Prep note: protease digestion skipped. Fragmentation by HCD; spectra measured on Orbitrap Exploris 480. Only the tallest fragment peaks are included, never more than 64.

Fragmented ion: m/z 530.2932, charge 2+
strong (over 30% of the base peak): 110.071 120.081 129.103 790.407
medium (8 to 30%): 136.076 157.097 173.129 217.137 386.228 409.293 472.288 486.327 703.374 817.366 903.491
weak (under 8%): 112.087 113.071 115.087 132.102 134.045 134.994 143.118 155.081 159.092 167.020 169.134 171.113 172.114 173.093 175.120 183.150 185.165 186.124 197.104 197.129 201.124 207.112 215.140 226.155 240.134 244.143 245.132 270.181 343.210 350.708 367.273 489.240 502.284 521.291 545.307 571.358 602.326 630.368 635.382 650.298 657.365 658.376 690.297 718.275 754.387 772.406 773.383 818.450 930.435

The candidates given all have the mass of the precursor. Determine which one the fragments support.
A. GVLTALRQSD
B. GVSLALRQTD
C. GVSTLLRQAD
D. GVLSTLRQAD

Answer: D
Matched b and y fragment ions: 5 for A, 4 for B, 5 for C and 8 for D.

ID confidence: near certain
Matched peaks:
  112.09 immonium R-NH3
  129.10 a2+
  134.05 y1+
  157.10 b2+
  270.18 b3+
  489.24 y4+
  521.29 p-H2O++
  602.33 y5+
  703.37 y6+
  773.38 y7-NH3+
  790.41 y7+
  903.49 y8+